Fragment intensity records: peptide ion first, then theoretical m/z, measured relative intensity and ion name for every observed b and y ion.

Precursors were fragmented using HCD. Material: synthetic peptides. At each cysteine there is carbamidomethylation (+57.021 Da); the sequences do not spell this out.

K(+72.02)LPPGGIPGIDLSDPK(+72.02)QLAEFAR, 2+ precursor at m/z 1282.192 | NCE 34
175.1190;164 <y1>,
314.2074;63 <b2>,
393.2245;41 <y3>,
411.2602;50 <b3>,
593.3042;40 <y5>,
622.3559;54 <b6>,
706.3882;31 <y6>,
735.4399;119 <b7>,
834.4468;35 <y7>,
914.9756;165 <y16²⁺>,
1077.0656;70 <y20²⁺>,
1125.5919;1000 <y21²⁺>,
1131.6157;884 <y9>,
1246.6426;74 <y10>,
1333.6747;101 <y11>,
1446.7587;175 <y12>,
1561.7856;106 <y13>,
1828.9440;434 <y16>

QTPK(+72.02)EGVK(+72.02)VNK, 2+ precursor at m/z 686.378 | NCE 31
147.1128;172 <y1>,
230.1135;136 <b2>,
261.1557;176 <y2>,
327.1663;28 <b3>,
357.1768;3 <b6²⁺>,
360.2242;70 <y3>,
523.2980;26 <y8²⁺>,
560.3402;104 <y4>,
571.8244;1000 <y9²⁺>,
622.3483;54 <y10²⁺>,
659.4086;31 <y5>,
713.3464;4 <b6>,
716.4301;138 <y6>,
812.4149;40 <b7>,
845.4727;201 <y7>,
1045.5887;115 <y8>,
1111.5994;3 <b9>,
1142.6416;390 <y9>

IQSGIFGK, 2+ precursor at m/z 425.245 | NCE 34
147.1128;754 <y1>,
204.1343;931 <y2>,
242.1499;19 <b2>,
261.1577;32 <y5²⁺>,
329.1819;325 <b3>,
351.2027;1000 <y3>,
386.2034;375 <b4>,
464.2867;81 <y4>,
499.2875;85 <b5>,
521.3082;763 <y5>

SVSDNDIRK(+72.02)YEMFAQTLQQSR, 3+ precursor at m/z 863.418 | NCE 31
175.1190;445 <y1>,
187.1077;722 <b2>,
262.1510;297 <y2>,
274.1397;165 <b3>,
390.2096;233 <y3>,
430.7329;59 <y7²⁺>,
444.2145;49 <b8²⁺>,
503.2096;41 <b5>,
518.2681;644 <y4>,
544.2725;184 <b9²⁺>,
618.2366;51 <b6>,
625.8042;124 <b10²⁺>,
631.3522;564 <y5>,
690.3255;223 <b11²⁺>,
732.3999;842 <y6>,
755.8458;58 <b12²⁺>,
829.3799;79 <b13²⁺>,
860.4584;822 <y7>,
887.4218;75 <b8>,
929.4674;272 <y14²⁺>,
931.4955;1000 <y8>,
979.4517;29 <b16²⁺>,
986.0095;273 <y15²⁺>,
1035.9937;11 <b17²⁺>,
1043.5229;27 <y16²⁺>,
1078.5640;317 <y9>,
1087.5378;135 <b9>,
1100.0229;16 <b18²⁺>,
1100.5444;141 <y17²⁺>,
1158.0579;157 <y18²⁺>,
1164.0522;26 <b19²⁺>,
1201.5739;654 <y19²⁺>,
1209.6045;253 <y10>,
1250.6012;160 <b10>,
1338.6471;221 <y11>,
1379.6438;190 <b11>,
1510.6842;125 <b12>,
1657.7527;25 <b13>,
1701.8265;35 <y13>,
1728.7898;20 <b14>

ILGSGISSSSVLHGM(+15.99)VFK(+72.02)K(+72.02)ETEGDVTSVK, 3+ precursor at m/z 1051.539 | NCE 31
147.1128;154 <y1>,
227.1754;848 <b2>,
246.1812;64 <y2>,
284.1969;413 <b3>,
333.2133;198 <y3>,
371.2289;120 <b4>,
428.2504;463 <b5>,
434.2609;292 <y4>,
468.2376;36 <y9²⁺>,
532.7590;21 <y10²⁺>,
533.3293;233 <y5>,
541.3344;144 <b6>,
628.3665;9 <b7>,
632.8170;49 <y11²⁺>,
648.3513;72 <b14²⁺>,
648.3563;72 <y6>,
705.3777;291 <y7>,
732.8751;74 <y12²⁺>,
806.4092;29 <y13²⁺>,
834.4203;86 <y8>,
889.4625;133 <b10>,
935.4680;473 <y9>,
944.9955;72 <b18²⁺>,
957.9719;30 <y16²⁺>,
988.5309;15 <b11>,
1026.5013;79 <y17²⁺>,
1045.0536;49 <b19²⁺>,
1064.5106;193 <y10>,
1083.0433;126 <y18²⁺>,
1132.5776;98 <y19²⁺>,
1176.0936;77 <y20²⁺>,
1219.6096;81 <y21²⁺>,
1238.6740;17 <b13>,
1263.1256;274 <y22²⁺>,
1264.6267;561 <y11>,
1306.6416;574 <y23²⁺>,
1310.6442;35 <b24²⁺>,
1360.1783;194 <b25²⁺>,
1363.1837;224 <y24²⁺>,
1391.6943;60 <y25²⁺>,
1410.7023;17 <b26²⁺>,
1442.7308;12 <b15>,
1463.7212;691 <y27²⁺>,
1464.7428;1000 <y12>,
1520.2632;64 <y28²⁺>,
1541.7992;27 <b16>,
1611.8112;59 <y13>,
1688.8677;17 <b17>,
1914.9365;35 <y16>

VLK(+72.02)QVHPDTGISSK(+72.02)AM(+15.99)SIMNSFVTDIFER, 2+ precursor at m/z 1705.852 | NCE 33
175.1190;282 <y1>,
304.1616;65 <y2>,
413.2758;591 <b3>,
451.2299;154 <y3>,
541.3344;556 <b4>,
564.3140;650 <y4>,
640.4028;498 <b5>,
679.3409;83 <y5>,
777.4617;1000 <b6>,
989.5414;181 <b8>,
1147.6106;56 <b10>,
1260.6947;110 <b11>,
1558.7570;72 <y13>

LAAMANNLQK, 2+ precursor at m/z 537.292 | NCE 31
147.1128;360 <y1>,
185.1284;463 <b2>,
256.1656;221 <b3>,
275.1714;39 <y2>,
409.7131;48 <y7²⁺>,
445.2317;56 <y8²⁺>,
502.2984;39 <y4>,
616.3413;94 <y5>,
686.3290;22 <b7>,
687.3784;280 <y6>,
799.4131;53 <b8>,
818.4189;169 <y7>,
889.4560;1000 <y8>,
927.4717;13 <b9>,
960.4931;169 <y9>

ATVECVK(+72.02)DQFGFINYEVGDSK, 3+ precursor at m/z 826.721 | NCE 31
147.1128;175 <y1>,
173.0921;156 <b2>,
234.1448;390 <y2>,
349.1718;109 <y3>,
401.2031;94 <b4>,
406.1932;589 <y4>,
430.7128;14 <b7²⁺>,
505.2617;513 <y5>,
634.3043;475 <y6>,
654.3005;3 <b11²⁺>,
660.3021;16 <b6>,
797.3676;396 <y7>,
911.4105;1000 <y8>,
959.4651;34 <y16²⁺>,
1024.4945;493 <y9>,
1036.9854;32 <b17²⁺>,
1065.4961;5 <b18²⁺>,
1104.0017;33 <y18²⁺>,
1123.0095;8 <b19²⁺>,
1171.5630;57 <y10>,
1228.5845;291 <y11>,
1250.5721;27 <b10>,
1307.5936;6 <b11>,
1375.6528;72 <y12>,
1503.7114;6 <y13>

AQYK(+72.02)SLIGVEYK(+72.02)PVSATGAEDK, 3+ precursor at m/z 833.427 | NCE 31
147.1128;76 <y1>,
200.1030;153 <b2>,
262.1397;99 <y2>,
363.1663;50 <b3>,
382.2029;15 <b6²⁺>,
439.2167;264 <y9²⁺>,
462.2195;15 <y4>,
487.7431;209 <y10²⁺>,
516.7899;19 <b9²⁺>,
519.2409;126 <y5>,
563.2824;143 <b4>,
587.8011;76 <y11²⁺>,
620.2886;119 <y6>,
650.3144;57 <b5>,
662.8428;12 <b11²⁺>,
669.3328;13 <y12²⁺>,
691.3257;118 <y7>,
762.9009;5 <b12²⁺>,
763.3985;85 <b6>,
778.3577;289 <y8>,
876.4825;116 <b7>,
877.4261;12 <y9>,
904.4775;65 <b15²⁺>,
933.5040;106 <b8>,
974.4789;1000 <y10>,
1032.5724;75 <b9>,
1161.6150;48 <b10>,
1174.5950;52 <y11>,
1176.5839;63 <b21²⁺>,
1324.6783;6 <b11>,
1337.6583;92 <y12>,
1622.7908;5 <y15>,
1935.9910;2 <y18>

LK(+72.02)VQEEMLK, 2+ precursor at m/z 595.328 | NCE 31
147.1128;345 <y1>,
260.1969;121 <y2>,
314.2074;934 <b2>,
389.1942;11 <y6²⁺>,
391.2374;159 <y3>,
413.2758;174 <b3>,
520.2800;113 <y4>,
522.2757;22 <b8²⁺>,
538.7864;50 <y8²⁺>,
541.3344;22 <b4>,
649.3225;133 <y5>,
777.3811;401 <y6>,
799.4196;28 <b6>,
876.4495;1000 <y7>,
930.4601;27 <b7>,
1076.5657;185 <y8>

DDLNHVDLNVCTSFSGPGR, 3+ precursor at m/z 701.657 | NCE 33
165.1002;27 <y3²⁺>,
175.1190;261 <y1>,
231.0612;64 <b2>,
310.6612;25 <y6²⁺>,
329.1932;127 <y3>,
386.2146;448 <y4>,
405.1748;30 <b7²⁺>,
458.1881;27 <b4>,
461.7169;38 <b8²⁺>,
473.2467;806 <y5>,
484.7164;35 <y9²⁺>,
518.7383;108 <b9²⁺>,
568.2725;121 <b10²⁺>,
595.2471;234 <b5>,
620.3151;558 <y6>,
694.3155;300 <b6>,
707.3471;772 <y7>,
808.3948;965 <y8>,
809.3424;330 <b7>,
922.4265;428 <b8>,
968.4254;787 <y9>,
1036.4694;1000 <b9>,
1067.4939;97 <y10>,
1135.5378;434 <b10>,
1181.5367;48 <y11>

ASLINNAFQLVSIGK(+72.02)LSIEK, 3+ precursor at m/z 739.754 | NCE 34
147.1128;119 <y1>,
159.0764;56 <b2>,
272.1605;149 <b3>,
276.1554;161 <y2>,
385.2445;99 <b4>,
389.2395;146 <y3>,
476.2715;426 <y4>,
480.2922;23 <y8²⁺>,
499.2875;38 <b5>,
589.3555;287 <y5>,
613.3304;93 <b6>,
684.3675;177 <b7>,
789.4716;155 <y6>,
831.4359;98 <b8>,
846.4931;992 <y7>,
959.4945;195 <b9>,
959.5771;226 <y8>,
1046.6093;1000 <y9>,
1072.5786;122 <b10>,
1145.6776;238 <y10>,
1171.6470;23 <b11>,
1258.7617;116 <y11>,
1386.8203;30 <y12>